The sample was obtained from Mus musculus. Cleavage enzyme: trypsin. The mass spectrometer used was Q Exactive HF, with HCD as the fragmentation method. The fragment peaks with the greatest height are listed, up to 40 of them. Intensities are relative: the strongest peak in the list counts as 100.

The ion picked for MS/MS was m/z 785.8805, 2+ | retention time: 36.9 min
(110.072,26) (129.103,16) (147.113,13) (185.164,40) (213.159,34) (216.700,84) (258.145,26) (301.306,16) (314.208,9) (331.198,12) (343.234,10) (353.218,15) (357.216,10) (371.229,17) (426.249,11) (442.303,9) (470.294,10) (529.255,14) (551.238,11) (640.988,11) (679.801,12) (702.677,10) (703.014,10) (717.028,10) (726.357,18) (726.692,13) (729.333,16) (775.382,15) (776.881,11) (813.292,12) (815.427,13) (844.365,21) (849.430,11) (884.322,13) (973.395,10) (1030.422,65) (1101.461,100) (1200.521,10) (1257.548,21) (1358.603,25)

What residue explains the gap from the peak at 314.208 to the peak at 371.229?
They sit 57.021 apart, and that matches glycine (G) (residue mass 57.021).

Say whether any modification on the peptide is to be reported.
No modifications to list.

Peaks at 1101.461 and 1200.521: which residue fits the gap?
The spacing comes out at 99.060. That corresponds to valine (V), residue mass 99.068.

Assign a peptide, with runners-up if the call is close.
VLTGVAGEDAECHAAK, 99%

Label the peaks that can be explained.
147.113 -> y1, 426.249 -> y4, 529.255 -> y5, 729.333 -> y7, 844.365 -> y8, 973.395 -> y9, 1030.422 -> y10, 1101.461 -> y11, 551.238 -> y11 2+, 1200.521 -> y12, 1257.548 -> y13, 1358.603 -> y14, 679.801 -> y14 2+, 213.159 -> b2, 314.208 -> b3, 371.229 -> b4, 470.294 -> b5, 129.103 -> y1-H2O, 353.218 -> b4-H2O, 185.164 -> a2, 343.234 -> a4, 442.303 -> a5, 776.881 -> precursor-H2O 2+, 258.145 -> internal TGV, 110.072 -> H immonium

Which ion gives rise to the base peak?
That peak, m/z 1101.461, is y11: the last 11 residues (AGEDAECHAAK), charge 1+.

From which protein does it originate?
Importin-7 (Ipo7, Q9EPL8), residues 725 to 740.